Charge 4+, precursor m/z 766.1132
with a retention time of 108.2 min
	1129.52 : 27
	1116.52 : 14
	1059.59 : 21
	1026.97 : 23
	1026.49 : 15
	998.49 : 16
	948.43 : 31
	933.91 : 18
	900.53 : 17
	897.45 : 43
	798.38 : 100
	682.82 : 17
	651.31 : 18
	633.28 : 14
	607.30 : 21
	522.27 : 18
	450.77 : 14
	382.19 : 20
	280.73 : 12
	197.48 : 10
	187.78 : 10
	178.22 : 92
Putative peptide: LMHPQPEDPAKESYQDANLVFEEFAR, probability 0.90
Mods: none | Calculated monoisotopic mass: 3060.4287 Da | Share of listed intensity explained: 50% | Cleavages seen: 9 of 25 | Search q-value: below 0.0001 | Source protein: S-arrestin (SAG, P10523) | Position in protein: 359-384 | Observed mass: 3060.424 Da | Order not fixed by the main ion series: L1-H3, P4-Q5, P6-D8, P9-A10, K11-D16, A17-L19, E23-R26
Annotation: y4 522.27, y5 651.31, y6 798.38, y7 897.45, b3 382.19, b5 607.30, b8 948.43, b10 1116.52, b16^2 933.91

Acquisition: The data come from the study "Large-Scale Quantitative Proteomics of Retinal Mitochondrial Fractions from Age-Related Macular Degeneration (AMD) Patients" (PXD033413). Organism of origin: Homo sapiens. Sample details: material: retinal pigment epithelium, organelle-enriched fraction; clinical group: early AMD (Minnesota Grading System stage 2). Proteins were digested with trypsin. Instrument = Orbitrap Fusion Lumos.